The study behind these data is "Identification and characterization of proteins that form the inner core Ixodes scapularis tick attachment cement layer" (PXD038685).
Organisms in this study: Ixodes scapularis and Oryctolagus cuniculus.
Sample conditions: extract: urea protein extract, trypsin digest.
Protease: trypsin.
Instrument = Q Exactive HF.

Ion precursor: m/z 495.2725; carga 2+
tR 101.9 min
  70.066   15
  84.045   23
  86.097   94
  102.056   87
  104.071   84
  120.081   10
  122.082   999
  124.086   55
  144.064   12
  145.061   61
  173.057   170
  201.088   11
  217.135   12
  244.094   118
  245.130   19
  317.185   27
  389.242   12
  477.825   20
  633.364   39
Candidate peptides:
1. (carb)-EALPFLEK, probability 90%
Chemical formula: C46H72N10O14; Calculated monoisotopic mass: 988.5229 Da; Precursor mass error: +7.6 ppm; Matched intensity: 35%; Cleavages seen: 4 of 7; Measured neutral mass: 988.530 Da; Order taken from the database: P4-F5, L6-K8
Ions assigned: y3 = 389.24, y5 = 633.36, y5(2+) = 317.19, b1 = 173.06, b2 = 244.09, a1 = 145.06, imm. P = 70.07, imm. E-H2O = 84.05, imm. L/I = 86.10, imm. E = 102.06, imm. F = 120.08